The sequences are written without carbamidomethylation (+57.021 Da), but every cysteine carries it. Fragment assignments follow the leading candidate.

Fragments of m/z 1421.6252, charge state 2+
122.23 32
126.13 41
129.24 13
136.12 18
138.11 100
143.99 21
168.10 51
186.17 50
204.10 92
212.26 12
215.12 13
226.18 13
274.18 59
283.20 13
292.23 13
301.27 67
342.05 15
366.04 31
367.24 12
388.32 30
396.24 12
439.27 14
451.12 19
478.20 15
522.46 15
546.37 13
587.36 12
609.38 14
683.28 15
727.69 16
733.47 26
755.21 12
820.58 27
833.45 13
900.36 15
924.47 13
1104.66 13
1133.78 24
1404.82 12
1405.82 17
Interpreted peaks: none
Putative peptide: no peptide assigned
Neutral mass: 2841.236 Da

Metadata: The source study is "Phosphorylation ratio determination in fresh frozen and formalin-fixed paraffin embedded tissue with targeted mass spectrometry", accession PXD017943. Sample species: Homo sapiens. The sample: material: formalin-fixed paraffin-embedded brain tissue; clinical group: normal brain. These spectra were measured on Orbitrap Fusion Lumos. Fragments were measured at unit resolution, so match them within 0.5 m/z.